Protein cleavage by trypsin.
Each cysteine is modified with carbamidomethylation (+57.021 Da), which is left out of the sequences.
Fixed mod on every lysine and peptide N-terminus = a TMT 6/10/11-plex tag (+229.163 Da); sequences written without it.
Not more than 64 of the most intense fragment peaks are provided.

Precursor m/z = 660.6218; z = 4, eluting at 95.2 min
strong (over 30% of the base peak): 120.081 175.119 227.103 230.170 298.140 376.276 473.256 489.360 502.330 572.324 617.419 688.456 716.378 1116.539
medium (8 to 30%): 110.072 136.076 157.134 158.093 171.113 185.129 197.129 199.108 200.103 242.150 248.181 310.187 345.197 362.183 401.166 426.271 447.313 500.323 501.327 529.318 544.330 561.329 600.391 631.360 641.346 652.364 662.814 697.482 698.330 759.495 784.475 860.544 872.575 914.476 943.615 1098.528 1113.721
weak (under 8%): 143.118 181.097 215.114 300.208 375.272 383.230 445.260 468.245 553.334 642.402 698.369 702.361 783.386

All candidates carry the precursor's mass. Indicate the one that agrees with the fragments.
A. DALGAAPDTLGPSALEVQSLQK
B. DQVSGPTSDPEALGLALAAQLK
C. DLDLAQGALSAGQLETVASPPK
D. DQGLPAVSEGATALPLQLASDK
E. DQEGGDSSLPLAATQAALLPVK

The peptide is DQVSGPTSDPEALGLALAAQLK (B). The number of matched b and y ions is 4 for A, 14 for B, 3 for C, 3 for D and 3 for E.

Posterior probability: 99%
Identified fragments: y1 +K at 376.276; y2 +L at 489.360; y3 +Q at 617.419; y4 +A at 688.456; y5 +A at 759.495; y6 +L at 872.575; y7 +A at 943.615; y9 +GL at 1113.721; b1 +D at 345.197; b2 +Q at 473.256; b3 +V at 572.324; b5 +SG at 716.378; b7 +PT at 914.476; b9 +SD at 1116.539; y3-NH3 at 600.391; b4-H2O at 641.346; b5-H2O at 698.369; b9-H2O at 1098.528; a2 at 445.260; a3 at 544.330; internal-LG-CO at 143.118; internal-AL-CO at 157.134; internal-LG at 171.113; internal-PT-H2O at 181.097; internal-AL at 185.129; internal-PT at 199.108; internal-AQ at 200.103; internal-PE at 227.103; internal-QL at 242.150; internal-PEA at 298.140; internal-PTSD at 401.166; internal-PEALG at 468.245; whole tag at 230.170